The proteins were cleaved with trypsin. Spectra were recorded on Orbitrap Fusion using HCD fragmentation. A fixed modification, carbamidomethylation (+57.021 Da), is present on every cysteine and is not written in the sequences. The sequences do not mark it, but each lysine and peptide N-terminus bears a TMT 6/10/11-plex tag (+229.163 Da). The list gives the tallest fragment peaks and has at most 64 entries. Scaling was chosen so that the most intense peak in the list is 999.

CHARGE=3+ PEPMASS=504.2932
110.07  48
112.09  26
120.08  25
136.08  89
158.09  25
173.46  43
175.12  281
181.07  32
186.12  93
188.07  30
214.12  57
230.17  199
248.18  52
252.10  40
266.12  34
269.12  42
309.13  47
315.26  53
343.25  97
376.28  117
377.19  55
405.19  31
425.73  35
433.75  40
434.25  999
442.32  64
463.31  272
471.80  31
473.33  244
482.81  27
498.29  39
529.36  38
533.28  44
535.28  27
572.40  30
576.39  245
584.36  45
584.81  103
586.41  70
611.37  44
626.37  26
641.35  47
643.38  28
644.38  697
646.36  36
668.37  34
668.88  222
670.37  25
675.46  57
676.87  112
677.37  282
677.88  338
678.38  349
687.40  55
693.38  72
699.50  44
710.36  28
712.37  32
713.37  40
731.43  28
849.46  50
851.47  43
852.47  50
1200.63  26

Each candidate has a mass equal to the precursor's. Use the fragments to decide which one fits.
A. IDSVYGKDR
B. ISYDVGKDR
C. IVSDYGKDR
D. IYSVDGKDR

Candidate C, IVSDYGKDR. Count the b and y ions that match: 7 for A, 5 for B, 10 for C and 5 for D.

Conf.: 0.99
Explained peaks:
175.12,y1
434.25,y5++
535.28,y7++
584.81,y8++
343.25,b1
442.32,b2
529.36,b3
644.38,b4
611.37,b7++
668.88,b8++
158.09,y1-NH3
687.40,y4-NH3
425.73,y5-NH3++
626.37,b4-H2O
315.26,a1
498.29,parent-H2O+++
693.38,int DYGK
112.09,imm(R-NH3)
136.08,imm(Y)
230.17,whole tag